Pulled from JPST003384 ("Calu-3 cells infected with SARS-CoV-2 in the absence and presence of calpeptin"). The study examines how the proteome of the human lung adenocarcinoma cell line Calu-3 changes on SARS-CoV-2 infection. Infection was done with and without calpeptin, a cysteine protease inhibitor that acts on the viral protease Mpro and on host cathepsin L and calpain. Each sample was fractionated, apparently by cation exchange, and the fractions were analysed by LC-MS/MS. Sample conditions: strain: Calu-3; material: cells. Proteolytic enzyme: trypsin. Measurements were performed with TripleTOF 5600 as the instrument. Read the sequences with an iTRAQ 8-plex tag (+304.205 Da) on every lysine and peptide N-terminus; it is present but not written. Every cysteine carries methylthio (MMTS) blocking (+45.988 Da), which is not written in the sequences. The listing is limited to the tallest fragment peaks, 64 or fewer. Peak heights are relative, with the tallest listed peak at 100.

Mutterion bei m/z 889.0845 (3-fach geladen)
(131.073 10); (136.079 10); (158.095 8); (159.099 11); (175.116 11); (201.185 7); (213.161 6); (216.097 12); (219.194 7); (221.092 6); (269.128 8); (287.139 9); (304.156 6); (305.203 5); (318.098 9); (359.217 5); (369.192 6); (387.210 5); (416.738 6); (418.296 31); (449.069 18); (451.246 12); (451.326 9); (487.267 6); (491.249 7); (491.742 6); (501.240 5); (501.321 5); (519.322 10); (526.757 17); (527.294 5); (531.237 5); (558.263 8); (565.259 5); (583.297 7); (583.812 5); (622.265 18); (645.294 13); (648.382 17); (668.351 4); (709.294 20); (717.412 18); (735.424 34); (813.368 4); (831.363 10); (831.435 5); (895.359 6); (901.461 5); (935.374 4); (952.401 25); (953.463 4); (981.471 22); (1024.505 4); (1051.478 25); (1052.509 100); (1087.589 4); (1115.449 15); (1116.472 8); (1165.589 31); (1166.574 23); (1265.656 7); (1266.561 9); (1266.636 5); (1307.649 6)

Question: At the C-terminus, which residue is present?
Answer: Arginine, written R.

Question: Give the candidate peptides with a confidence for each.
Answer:
1. LTESPCALVASQYGWSGNM(ox)ER (almost certain, 99%)

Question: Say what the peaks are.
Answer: 136.079 = imm(Y); 158.095 = y1-NH3; 175.116 = y1; 213.161 = internal LV; 216.097 = internal SQ; 221.092 = internal YG; 287.139 = y2-NH3; 304.156 = y2; 418.296 = b1; 501.240 = y4-CH4SO; 558.263 = y5-CH4SO; 622.265 = y5; 645.294 = y6-CH4SO; 648.382 = b3; 709.294 = y6; 717.412 = b4-H2O; 735.424 = b4; 895.359 = y7; 935.374 = y8-NH3; 952.401 = y8; 981.471 = b6; 1024.505 = a7; 1052.509 = b7; 1115.449 = y9; 1165.589 = b8

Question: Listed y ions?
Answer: y1, y2, y5, y6, y7, y8 and y9.

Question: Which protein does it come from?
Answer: Endoplasmin (HSP90B1, P14625), residues 640 to 660.

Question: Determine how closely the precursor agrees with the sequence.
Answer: The calculated m/z comes out at 889.0836, for an error of +1.0 ppm.

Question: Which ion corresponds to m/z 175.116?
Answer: The ion at m/z 175.116 is y1, corresponding to the last residue (R), charge 1+.